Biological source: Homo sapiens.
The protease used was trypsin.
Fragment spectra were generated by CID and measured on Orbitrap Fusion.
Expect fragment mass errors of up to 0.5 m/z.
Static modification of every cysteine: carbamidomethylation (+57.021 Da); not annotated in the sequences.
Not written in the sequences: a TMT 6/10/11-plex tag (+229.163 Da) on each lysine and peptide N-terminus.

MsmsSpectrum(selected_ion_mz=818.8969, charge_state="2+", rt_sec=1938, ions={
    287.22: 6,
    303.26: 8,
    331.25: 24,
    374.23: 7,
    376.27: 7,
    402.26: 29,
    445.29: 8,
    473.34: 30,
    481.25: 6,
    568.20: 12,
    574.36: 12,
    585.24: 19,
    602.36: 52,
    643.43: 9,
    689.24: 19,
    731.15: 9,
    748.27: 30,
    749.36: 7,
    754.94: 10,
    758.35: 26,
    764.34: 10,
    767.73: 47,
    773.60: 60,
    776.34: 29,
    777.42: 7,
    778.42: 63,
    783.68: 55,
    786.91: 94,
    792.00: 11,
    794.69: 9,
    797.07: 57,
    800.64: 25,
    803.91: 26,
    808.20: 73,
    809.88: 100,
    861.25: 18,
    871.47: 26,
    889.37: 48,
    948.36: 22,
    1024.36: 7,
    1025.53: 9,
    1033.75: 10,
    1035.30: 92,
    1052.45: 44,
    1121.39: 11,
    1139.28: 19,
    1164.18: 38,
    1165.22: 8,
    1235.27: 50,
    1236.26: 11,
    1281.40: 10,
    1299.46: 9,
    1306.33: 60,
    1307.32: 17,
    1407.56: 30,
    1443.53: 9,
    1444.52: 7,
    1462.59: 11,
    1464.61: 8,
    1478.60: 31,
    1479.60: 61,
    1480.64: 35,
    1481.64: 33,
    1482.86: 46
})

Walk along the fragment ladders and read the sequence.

From precursor m/z 818.8969 and charge 2+, the neutral mass comes to 1635.779 Da.

y ladder, starting at 19.018 for water plus a proton, read from the C-terminus:
y? 585.24: +566.22 = a gap (residues unknown)
y? 748.27: +163.03 = Y
y? 861.25: +112.98 = L/I
y? 948.36: +87.11 = S
y? 1035.30: +86.94 = S
y? 1164.18: +128.88 = E
y? 1235.27: +71.09 = A
y? 1306.33: +71.06 = A
MH+ exceeds the last y ion by 330.46, corresponding to T with the terminal +229.16

For the b series, read from the N-terminus and start from a proton (1.007):
b1 331.25: +330.24 = T with the terminal +229.16
b2 402.26: +71.01 = A
b3 473.34: +71.08 = A
b4 602.36: +129.02 = E
b5 689.24: +86.88 = S
b6 776.34: +87.10 = S
b7 889.37: +113.03 = L/I
b8 1052.45: +163.08 = Y
b9 1139.28: +86.83 = S
b10 1299.46: +160.18 = C(+57.02)
b11 1462.59: +163.13 = Y
Last b ion to whole peptide (MH+, less water): 156.19 = R

Result: TAAESSLYSCYR, 1635.777 Da (calculated). The mass differences alone cannot distinguish L from I.

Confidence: almost certain, 99%
Identified fragments:
mz,ion
303.26,a1
331.25,b1
374.23,a2
402.26,b2
445.29,a3
473.34,b3
481.25,y3-NH3
568.20,y4-NH3
585.24,y4
602.36,b4
689.24,b5
731.15,y5-NH3
748.27,y5
749.36,y5 13C
758.35,b6-H2O
776.34,b6
777.42,b6 13C
809.88,parent-H2O++
861.25,y6
871.47,b7-H2O
889.37,b7
948.36,y7
1024.36,a8
1035.30,y8
1052.45,b8
1121.39,b9-H2O
1139.28,b9
1164.18,y9
1165.22,y9 13C
1235.27,y10
1236.26,y10 13C
1281.40,b10-H2O
1299.46,b10
1306.33,y11
1307.32,y11 13C
1462.59,b11